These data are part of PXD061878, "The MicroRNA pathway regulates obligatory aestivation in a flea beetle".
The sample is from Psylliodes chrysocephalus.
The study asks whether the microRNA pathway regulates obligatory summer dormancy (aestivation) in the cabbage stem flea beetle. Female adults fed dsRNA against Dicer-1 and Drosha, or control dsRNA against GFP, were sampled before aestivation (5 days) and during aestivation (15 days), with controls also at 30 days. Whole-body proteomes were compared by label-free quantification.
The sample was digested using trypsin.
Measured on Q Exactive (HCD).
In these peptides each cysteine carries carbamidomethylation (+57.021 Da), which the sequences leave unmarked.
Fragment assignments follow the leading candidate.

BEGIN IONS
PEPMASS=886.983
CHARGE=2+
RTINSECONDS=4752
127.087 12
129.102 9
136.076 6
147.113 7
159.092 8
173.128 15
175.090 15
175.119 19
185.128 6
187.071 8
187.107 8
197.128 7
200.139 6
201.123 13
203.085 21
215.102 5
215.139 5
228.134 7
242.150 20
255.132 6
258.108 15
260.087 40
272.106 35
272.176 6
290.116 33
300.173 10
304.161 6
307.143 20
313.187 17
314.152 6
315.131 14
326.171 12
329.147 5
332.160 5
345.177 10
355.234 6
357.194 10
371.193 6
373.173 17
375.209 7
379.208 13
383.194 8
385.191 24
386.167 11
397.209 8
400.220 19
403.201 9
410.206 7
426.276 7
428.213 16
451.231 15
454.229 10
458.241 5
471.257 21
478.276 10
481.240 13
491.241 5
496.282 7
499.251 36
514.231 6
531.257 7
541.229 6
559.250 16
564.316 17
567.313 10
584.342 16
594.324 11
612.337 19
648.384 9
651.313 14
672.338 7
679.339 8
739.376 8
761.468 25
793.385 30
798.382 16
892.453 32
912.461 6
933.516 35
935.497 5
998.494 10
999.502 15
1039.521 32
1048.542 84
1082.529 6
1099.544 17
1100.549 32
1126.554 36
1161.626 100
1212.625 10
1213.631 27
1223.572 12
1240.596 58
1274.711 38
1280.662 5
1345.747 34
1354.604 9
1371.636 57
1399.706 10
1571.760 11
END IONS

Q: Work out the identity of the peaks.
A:
* 175.119 = y1
* 379.208 = y3
* 478.276 = y4
* 648.384 = y6
* 761.468 = y7
* 933.516 = y9
* 1048.542 = y10
* 1161.626 = y11
* 1274.711 = y12
* 1345.747 = y13
* 187.071 = b2
* 258.108 = b3
* 315.131 = b4
* 428.213 = b5
* 499.251 = b6
* 612.337 = b7
* 410.206 = b5-H2O
* 481.240 = b6-H2O
* 594.324 = b7-H2O
* 400.220 = a5
* 471.257 = a6
* 584.342 = a7
* 242.150 = int(AGL)
* 313.187 = int(AGLA)
* 355.234 = int(GLAI)
* 371.193 = int(EAGL)

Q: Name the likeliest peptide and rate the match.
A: {"GEAGLAILN[Deamidated]GDIGIVGFR": "confident, 99%"}

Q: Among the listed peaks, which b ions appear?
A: b2, b3, b4, b5, b6 and b7.

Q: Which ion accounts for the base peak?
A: The signal at m/z 1161.626 corresponds to y11, namely the last 11 residues (LNGDIGIVGFR), charge 1+.

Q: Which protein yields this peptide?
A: Collagen IV NC1 domain-containing protein (PSYICH_LOCUS9527, A0A9P0D3D8), residues 831 to 848.

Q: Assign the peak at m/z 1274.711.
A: That's y12 at m/z 1274.711, in other words the last 12 residues (ILNGDIGIVGFR), charge 1+.